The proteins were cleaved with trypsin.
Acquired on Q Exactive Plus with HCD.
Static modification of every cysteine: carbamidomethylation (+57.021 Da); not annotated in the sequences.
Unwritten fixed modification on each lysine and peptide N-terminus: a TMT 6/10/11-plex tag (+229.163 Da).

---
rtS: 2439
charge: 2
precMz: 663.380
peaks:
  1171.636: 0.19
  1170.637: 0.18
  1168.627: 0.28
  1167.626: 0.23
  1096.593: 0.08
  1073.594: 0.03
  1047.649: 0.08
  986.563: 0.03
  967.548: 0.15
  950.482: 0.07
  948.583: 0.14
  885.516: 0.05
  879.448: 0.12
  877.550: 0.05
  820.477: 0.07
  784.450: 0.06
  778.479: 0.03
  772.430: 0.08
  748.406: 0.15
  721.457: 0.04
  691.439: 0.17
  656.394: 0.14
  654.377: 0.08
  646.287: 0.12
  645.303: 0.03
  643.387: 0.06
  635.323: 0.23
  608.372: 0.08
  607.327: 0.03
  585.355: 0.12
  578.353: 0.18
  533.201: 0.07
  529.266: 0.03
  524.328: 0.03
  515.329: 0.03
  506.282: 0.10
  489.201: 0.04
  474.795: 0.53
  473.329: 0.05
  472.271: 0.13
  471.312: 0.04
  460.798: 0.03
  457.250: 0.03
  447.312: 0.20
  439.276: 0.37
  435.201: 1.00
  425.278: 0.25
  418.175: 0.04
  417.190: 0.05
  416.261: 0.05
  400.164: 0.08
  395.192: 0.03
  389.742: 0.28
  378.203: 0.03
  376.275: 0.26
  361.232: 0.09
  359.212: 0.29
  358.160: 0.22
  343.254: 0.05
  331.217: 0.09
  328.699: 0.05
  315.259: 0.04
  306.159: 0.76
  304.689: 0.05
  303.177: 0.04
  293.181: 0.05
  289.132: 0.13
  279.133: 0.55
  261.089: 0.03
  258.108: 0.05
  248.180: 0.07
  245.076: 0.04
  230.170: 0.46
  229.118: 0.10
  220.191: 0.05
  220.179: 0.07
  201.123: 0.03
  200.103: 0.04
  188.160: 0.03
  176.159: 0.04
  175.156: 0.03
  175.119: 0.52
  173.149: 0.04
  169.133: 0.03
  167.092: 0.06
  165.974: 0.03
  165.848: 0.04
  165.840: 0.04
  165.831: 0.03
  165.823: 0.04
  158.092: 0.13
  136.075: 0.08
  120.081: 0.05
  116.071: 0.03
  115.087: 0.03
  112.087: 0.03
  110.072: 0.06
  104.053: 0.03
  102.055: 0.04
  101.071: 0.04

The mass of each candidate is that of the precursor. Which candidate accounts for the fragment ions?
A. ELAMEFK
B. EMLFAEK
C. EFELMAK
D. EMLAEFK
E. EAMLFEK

EFELMAK, candidate C.

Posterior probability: 0.99
Annotated peaks:
E immonium 102.06
M immonium 104.05
F immonium 120.08
cleaved tag 230.17
a1 331.22
b1 359.21
y1 376.28
y2 447.31
b2 506.28
y3 578.35
a3 607.33
b3 635.32
parent-H2O²⁺ 654.38
y4 691.44
b4 748.41
y5 820.48
b5 879.45
b6 950.48
y6 967.55